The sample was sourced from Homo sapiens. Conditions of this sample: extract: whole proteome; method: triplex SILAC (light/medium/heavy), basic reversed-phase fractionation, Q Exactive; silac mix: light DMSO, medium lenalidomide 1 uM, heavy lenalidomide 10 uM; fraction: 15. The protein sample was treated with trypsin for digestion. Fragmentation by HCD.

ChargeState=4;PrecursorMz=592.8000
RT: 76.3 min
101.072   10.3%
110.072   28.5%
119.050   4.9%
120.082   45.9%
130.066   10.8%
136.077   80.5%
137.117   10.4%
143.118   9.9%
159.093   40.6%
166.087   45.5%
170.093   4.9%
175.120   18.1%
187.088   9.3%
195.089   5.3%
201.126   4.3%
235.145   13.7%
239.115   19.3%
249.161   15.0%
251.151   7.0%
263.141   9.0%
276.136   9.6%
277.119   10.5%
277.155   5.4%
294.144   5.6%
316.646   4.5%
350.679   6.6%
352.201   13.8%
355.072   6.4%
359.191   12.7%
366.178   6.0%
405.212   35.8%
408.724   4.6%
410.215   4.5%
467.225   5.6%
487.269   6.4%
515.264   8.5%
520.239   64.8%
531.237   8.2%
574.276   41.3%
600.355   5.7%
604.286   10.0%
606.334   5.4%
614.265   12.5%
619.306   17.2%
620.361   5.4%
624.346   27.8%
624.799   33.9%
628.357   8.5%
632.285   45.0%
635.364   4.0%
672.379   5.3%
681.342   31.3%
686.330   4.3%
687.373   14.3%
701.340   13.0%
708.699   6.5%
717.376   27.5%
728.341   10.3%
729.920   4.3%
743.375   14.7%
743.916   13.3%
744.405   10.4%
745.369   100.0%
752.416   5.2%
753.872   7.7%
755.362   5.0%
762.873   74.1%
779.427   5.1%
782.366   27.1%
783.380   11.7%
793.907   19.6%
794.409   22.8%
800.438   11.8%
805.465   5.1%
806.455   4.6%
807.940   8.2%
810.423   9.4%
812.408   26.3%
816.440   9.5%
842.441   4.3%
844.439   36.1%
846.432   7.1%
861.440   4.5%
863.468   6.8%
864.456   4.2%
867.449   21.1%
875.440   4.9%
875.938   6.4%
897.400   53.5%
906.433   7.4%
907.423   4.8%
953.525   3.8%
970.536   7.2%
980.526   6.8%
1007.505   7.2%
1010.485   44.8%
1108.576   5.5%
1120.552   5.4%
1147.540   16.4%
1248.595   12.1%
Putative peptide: NMRETLVYLTHLDYVDTER, almost certain, 99%
PTMs: none
Chemical formula: C103H162N28O34S
Calculated mass: 2367.1529 Da
Precursor error: +7.6 ppm
Explained intensity: 64%
Cleavages seen: 14 of 18
Source protein: Exportin-1 (XPO1, O14980)
Protein positions: 456-474
Measured neutral mass: 2367.171 Da
Order taken from the database: N1-E4, T17-E18
Fragment matches: b(6)+ at 745.369 | immonium Y at 136.077 | y(12)++ at 762.873 | y(4)+ at 520.239 | y(7)+ at 897.400 | b(5)+ at 632.285 | y(8)+ at 1010.485 | y(9)++ at 574.276 | b(7)+ at 844.439 | y(3)+ at 405.212 | y(10)++ at 624.799 | y(11)++ at 681.342 | immonium H at 110.072 | a(6)+ at 717.376 | y(6)+ at 782.366 | y(13)++ at 812.408 | b(13)++ M+1 at 794.409 | b(13)++ at 793.907 | internal TH at 239.115 | y(1)+ at 175.120 | y(5)+ at 619.306 | y(9)+ at 1147.540 | internal YL-CO at 249.161 | internal LTH at 352.201 | internal VY-CO at 235.145 | y(10)+ at 1248.595 | b(6)-NH3+ at 728.341 | a(5)+ at 604.286 | a(7)+ at 816.440 | internal VY at 263.141 | internal YLTH at 515.264 | b(4)+ at 531.237 | y(12)-H2O++ at 753.872 | b(8)+ at 1007.505 | internal HL at 251.151 | b(14)++ M+1 at 875.938 | internal HLD at 366.178 | internal THLD at 467.225 | internal YL at 277.155 | b(14)++ at 875.440 | b(5)++ at 316.646